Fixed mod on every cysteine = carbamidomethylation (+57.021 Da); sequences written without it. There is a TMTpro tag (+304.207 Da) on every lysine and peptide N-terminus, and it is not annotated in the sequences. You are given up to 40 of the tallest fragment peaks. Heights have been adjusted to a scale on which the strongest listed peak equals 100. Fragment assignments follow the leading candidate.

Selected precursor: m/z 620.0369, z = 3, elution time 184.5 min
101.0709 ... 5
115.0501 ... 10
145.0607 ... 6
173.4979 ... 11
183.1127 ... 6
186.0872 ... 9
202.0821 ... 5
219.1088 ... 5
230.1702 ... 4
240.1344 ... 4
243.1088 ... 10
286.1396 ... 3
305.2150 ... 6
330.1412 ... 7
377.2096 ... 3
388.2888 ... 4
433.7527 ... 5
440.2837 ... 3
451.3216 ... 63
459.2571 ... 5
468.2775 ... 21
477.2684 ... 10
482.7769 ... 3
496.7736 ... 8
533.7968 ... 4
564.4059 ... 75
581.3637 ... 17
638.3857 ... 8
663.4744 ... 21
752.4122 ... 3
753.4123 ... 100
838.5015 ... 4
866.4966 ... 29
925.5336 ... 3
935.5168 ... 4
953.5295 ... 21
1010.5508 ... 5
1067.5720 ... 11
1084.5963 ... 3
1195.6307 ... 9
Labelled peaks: y1 (451.3216) | y2 (564.4059) | y3 (663.4744) | b1 (468.2775) | b2 (581.3637) | b3 (638.3857) | b4 (753.4123) | b5 (866.4966) | b6 (953.5295) | b7 (1010.5508) | b8 (1067.5720) | b9 (1195.6307) | b6-H2O (935.5168) | a1 (440.2837) | a5 (838.5015) | a6 (925.5336) | internal GG (115.0501) | internal SG (145.0607) | internal GQ (186.0872) | internal SGG (202.0821) | internal GGQ (243.1088) | internal LGD (286.1396) | internal SGGQ (330.1412) | Q immonium (101.0709) | intact tag (305.2150)
Proposed peptide: YLGDLSGGQVLK (very high, 99%)
Molecular formula: C72[13C]14H142N16[15N]4O24; Mass error: +1.7 ppm; Explained intensity: 85%; Bonds covered: 11 of 11; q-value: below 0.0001; Protein match: Heme oxygenase 1 (Hmox1, P14901); Protein's organism: Mus musculus; Neutral mass: 1857.089 Da; Stretches of unproven order: none

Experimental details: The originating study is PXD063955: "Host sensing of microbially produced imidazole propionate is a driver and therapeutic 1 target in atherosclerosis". The sample derives from Mus musculus. Cleavage enzyme: trypsin. Precursors were fragmented using HCD; instrument: Orbitrap Fusion.